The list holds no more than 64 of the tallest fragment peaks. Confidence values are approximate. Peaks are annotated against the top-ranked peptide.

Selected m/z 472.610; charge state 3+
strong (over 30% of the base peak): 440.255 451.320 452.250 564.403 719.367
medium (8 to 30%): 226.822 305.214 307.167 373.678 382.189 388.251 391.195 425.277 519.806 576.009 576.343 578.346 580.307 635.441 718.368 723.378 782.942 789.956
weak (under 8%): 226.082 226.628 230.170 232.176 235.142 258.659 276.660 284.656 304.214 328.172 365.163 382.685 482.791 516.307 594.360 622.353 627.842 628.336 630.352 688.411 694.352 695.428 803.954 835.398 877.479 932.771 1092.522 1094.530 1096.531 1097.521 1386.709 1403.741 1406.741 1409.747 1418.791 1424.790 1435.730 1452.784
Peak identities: y1 = 451.320; y2 = 564.403; b1 = 452.250; intact tag = 305.214; b2 = 580.307; y3 = 635.441; b2-CH4SO = 516.307; b3-CH4SO = 630.352; b3 = 694.352; y6++ = 482.791; b5-NH3 = 835.398
Peptide candidates:
  [+304.2071]-M[+15.9949]QNSALK[+304.2071] 99%
Chemical formula: C48[13C]14H108N12[15N]4O18S
Calculated monoisotopic mass: 1414.8099 Da
Backbone bonds with an ion: 6 of 6

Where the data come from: Protease: trypsin. Spectrometer: Orbitrap Fusion Lumos.